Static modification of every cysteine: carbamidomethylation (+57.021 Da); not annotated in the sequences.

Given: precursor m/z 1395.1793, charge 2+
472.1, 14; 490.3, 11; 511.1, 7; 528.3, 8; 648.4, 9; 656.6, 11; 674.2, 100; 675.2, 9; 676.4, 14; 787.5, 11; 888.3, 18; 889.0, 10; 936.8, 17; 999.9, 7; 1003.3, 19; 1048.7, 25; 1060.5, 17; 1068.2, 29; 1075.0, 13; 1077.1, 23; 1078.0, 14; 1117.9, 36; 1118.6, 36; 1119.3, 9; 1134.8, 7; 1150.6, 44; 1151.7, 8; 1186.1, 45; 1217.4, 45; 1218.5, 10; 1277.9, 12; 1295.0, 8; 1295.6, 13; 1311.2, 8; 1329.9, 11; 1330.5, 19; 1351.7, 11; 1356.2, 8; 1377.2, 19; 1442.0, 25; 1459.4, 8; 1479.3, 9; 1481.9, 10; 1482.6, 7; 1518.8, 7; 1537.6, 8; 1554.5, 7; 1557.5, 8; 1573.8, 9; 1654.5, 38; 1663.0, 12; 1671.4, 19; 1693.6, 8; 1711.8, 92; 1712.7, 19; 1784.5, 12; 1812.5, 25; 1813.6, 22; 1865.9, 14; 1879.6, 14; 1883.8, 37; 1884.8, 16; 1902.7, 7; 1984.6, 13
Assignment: SIW(diox)AFGPDATGPNILVDDTLPSEVDK - strong
Modified residues: dioxidation on W3
Bonds covered: 15 of 25
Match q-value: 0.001
Protein match: 116 kDa U5 small nuclear ribonucleoprotein component (EFTUD2, Q15029)
Position in protein: 731-756
Taxon: Homo sapiens
Peak assignments:
  674.2 y6
  888.3 y8
  1003.3 y9
  1118.6 y10
  1217.4 y11
  1330.5 y12
  1711.8 y16
  1883.8 y18
  999.9 y19^2
  1048.7 y20^2
  1077.1 y21^2
  1150.6 y22^2
  1186.1 y23^2
  1295.0 y24^2
  1351.7 y25^2
  1459.4 b14
  1693.6 y16-H2O
  1865.9 y18-H2O
  472.1 b4-H2O or y4-H2O
  675.2 y6 iso1
  1218.5 y11 iso1
  1712.7 y16 iso1
  1884.8 y18 iso1

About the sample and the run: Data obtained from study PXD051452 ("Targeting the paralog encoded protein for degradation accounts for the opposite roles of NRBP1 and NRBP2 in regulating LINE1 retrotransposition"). Biological source: Homo sapiens. Sample conditions: strain: MCF-7; material: cells; extract: immunoprecipitate, in-gel trypsin digest. Protease: trypsin. Low-resolution MS/MS; allow 0.5 m/z on fragment masses.